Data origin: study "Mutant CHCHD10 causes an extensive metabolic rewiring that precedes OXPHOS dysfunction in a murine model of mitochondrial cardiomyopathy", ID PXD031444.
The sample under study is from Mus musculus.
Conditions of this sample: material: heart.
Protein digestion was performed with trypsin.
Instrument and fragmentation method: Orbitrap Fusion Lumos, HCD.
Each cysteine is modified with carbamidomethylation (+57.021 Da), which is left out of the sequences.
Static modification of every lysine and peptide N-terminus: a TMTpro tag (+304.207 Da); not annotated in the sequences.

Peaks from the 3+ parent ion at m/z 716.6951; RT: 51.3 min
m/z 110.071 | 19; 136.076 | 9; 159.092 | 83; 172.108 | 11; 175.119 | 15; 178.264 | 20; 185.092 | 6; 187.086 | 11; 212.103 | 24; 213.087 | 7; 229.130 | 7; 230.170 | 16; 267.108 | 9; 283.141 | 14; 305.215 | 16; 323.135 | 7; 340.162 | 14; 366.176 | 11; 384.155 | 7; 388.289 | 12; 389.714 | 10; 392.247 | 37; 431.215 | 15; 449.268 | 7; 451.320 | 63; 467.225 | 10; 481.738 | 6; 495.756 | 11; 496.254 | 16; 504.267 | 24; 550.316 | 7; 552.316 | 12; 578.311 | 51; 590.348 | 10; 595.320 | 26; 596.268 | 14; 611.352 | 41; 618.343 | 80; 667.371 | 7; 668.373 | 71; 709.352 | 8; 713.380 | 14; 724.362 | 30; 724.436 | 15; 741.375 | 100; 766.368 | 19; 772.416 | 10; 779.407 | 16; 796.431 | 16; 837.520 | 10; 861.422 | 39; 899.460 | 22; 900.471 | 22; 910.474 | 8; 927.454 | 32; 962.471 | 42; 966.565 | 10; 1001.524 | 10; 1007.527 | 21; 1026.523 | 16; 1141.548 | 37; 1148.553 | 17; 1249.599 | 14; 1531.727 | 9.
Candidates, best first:
1. SGEYWVDPNQGCK (almost certain)
Modifications: only the fixed ones; Formula: C82[13C]14H144N20[15N]4O29S; Calculated mass: 2147.0603 Da; Bond coverage: 12 of 12; Protein: Collagen alpha-1(III) chain (Col3a1, P08121); Location: 1272-1284; Taxon: Mus musculus; Neutral mass: 2147.063 Da; Residues the ladder does not order: none
Fragment matches: 451.320 y1 +K, 611.352 y2 +C, 668.373 y3 +G, 796.431 y4 +Q, 910.474 y5 +N, 1007.527 y6 +P, 504.267 y6^2+, 392.247 b1 +S, 449.268 b2 +G, 578.311 b3 +E, 741.375 b4 +Y, 927.454 b5 +W, 1026.523 b6 +V, 1141.548 b7 +D, 779.407 y4-17, 495.756 y6-17^2+, 550.316 a3, 713.380 a4, 899.460 a5, 185.092 internal DP-28, 212.103 internal PN, 213.087 internal DP, 340.162 internal PNQ, 136.076 immonium Y, 159.092 immonium W, 305.215 tag ion
Probably co-isolated: SPEPGQTWTHEVFSSR (3+), giving 175.119 y1, 496.254 y4, 595.320 y5, 618.343 b3, 724.362 y6, 772.416 b5, 861.422 y7, 900.471 b6, 962.471 y8, 1001.524 b7, 1148.553 y9, 1249.599 y10, 1531.727 y13